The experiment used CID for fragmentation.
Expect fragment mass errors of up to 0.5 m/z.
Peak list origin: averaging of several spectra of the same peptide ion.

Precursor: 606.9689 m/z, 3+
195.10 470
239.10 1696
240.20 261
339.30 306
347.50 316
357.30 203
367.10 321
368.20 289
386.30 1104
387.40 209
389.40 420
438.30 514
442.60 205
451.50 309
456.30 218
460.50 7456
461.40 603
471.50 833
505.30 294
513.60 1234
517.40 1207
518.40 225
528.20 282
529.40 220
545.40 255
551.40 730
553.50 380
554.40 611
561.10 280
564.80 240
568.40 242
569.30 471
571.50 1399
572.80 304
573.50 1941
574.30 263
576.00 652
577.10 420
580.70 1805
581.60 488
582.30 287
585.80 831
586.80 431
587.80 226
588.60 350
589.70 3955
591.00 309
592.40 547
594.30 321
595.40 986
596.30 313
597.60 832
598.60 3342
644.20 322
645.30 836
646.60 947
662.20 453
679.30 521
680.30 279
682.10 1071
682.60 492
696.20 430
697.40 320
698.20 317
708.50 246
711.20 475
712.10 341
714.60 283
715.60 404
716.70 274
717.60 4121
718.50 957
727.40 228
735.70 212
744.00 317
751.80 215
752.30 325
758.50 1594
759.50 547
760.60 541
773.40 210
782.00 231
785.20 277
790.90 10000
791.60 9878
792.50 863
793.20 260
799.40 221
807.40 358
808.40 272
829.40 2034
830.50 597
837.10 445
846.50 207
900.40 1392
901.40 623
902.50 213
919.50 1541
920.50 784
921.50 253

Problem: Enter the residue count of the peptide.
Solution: The peptide has 16 residues.

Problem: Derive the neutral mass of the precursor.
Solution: 1817.885 Da, from (m/z − 1.00728) × 3.

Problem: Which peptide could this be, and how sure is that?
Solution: THFAASVADPERFWGK
Confidence in the match: 0.99

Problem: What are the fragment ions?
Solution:
239.10 → b2+
386.30 → b3+
387.40 → b3+ iso1
460.50 → y7++
528.20 → b5+
573.50 → y15+++
646.60 → y11++
682.10 → y12++
717.60 → y13++
790.90 → y14++
900.40 → b9+
919.50 → y7+
920.50 → y7+ iso1